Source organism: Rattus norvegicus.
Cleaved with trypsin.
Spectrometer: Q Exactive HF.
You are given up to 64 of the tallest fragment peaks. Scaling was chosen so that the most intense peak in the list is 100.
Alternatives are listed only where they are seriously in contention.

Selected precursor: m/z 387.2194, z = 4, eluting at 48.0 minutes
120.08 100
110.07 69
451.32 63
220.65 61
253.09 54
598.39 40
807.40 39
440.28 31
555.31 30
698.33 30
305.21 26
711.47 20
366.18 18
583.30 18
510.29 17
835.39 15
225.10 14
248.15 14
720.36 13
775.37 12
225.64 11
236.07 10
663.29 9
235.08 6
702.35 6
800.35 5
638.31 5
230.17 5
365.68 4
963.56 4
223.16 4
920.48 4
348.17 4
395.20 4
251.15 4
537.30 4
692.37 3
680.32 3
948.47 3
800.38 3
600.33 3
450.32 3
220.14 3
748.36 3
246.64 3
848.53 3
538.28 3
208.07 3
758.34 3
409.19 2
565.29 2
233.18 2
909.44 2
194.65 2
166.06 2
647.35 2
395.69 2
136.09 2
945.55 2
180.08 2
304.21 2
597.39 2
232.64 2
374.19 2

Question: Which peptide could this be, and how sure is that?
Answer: (tmtpro)-DYDHLFK(tmtpro)
Confidence in the match: very strong

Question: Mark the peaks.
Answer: 120.08 is imm. F | 110.07 is imm. H | 451.32 is y1 | 253.09 is DH internal | 598.39 is y2 | 807.40 is a4 | 555.31 is a2 | 698.33 is b3 | 305.21 is tag ion | 711.47 is y3 | 366.18 is DHL internal | 583.30 is b2 | 835.39 is b4 | 225.10 is DH-CO internal | 963.56 is y5 | 223.16 is HL-CO internal | 920.48 is a5 | 251.15 is HL internal | 680.32 is b3-H2O | 948.47 is b5 | 848.53 is y4 | 409.19 is b4-H2O++ | 565.29 is b2-H2O | 945.55 is y5-H2O

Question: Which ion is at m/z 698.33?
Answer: The ion observed at m/z 698.33 is b3. It represents the first 3 residues (DYD), charge 1+.

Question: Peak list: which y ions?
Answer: y1, y2, y3, y4 and y5.

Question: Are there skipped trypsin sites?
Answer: There are none.

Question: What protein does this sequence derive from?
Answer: Ras-related protein Rab-35 (Rab35, Q5U316), residues 4 to 10.